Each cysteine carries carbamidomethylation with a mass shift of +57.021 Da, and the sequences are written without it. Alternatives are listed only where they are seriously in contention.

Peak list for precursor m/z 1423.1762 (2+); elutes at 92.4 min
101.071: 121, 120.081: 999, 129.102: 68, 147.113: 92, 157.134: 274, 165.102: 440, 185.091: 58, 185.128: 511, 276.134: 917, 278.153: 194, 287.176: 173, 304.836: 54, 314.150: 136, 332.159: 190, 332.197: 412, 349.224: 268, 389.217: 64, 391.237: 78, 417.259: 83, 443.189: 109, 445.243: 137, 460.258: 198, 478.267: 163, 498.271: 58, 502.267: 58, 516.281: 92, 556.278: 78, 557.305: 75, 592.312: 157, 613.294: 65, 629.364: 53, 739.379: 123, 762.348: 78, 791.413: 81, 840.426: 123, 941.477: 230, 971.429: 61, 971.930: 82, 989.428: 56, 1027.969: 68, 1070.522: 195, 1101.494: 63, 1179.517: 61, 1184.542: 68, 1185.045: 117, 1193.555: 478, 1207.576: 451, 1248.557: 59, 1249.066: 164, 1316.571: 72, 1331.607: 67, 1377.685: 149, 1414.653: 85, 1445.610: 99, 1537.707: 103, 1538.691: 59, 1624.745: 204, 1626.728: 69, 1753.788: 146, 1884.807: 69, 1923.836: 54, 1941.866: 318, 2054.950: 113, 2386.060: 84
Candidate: ALFQPSFLGMESCGIHETTFNSIMK
Confidence in the match: 99%
Modifications: only the fixed ones
Formula: C126H193N31O38S3
Monoisotopic mass: 2844.3285 Da
Error: +3.3 ppm
Intensity explained: 80%
Cleavages seen: 22 of 24
Precursor neutral mass: 2844.338 Da
Order not fixed by the main ion series: A1-L2, G14-I15
Marked peaks: 120.08 = imm. F, 276.13 = internal-FQ, 185.13 = b2, 1193.56 = y21^2, 1207.58 = y10, 332.20 = b3, 1941.87 = y17, 157.13 = a2, 941.48 = y8, 1624.75 = y14, 460.26 = b4, 1070.52 = y9, 278.15 = y2, 332.16 = internal-PSF, 1249.07 = y22-NH3^2, 478.27 = y4, 592.31 = y5, 1377.69 = y12, 1753.79 = y15, 445.24 = internal-PSFL, 314.15 = internal-PSF-H2O, 840.43 = y7, 739.38 = y6, 101.07 = imm. Q, 1185.05 = y21-NH3^2, 2054.95 = y18, 1537.71 = y13, 147.11 = y1, 1414.65 = precursor-NH3^2, 971.93 = y17^2+i, 791.41 = b7, 391.24 = y3, 557.31 = b5, 1884.81 = y16, 129.10 = y1-H2O, 1184.54 = b21^2, 1027.97 = y18^2, 389.22 = internal-LFQ, 1101.49 = y19^2, 971.43 = y17^2, 1248.56 = y22-H2O^2, 502.27 = internal-PSFLG, 185.09 = internal-PS, 1923.84 = y17-H2O

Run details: The sample was obtained from Homo sapiens. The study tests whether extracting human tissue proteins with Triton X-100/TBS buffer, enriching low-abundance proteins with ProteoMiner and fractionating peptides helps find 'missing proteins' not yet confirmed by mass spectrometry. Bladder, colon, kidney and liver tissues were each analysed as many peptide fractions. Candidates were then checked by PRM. Recorded for this sample: material: liver tissue; method: LC-MS/MS, Q Exactive HF. Precursor fragmentation: HCD.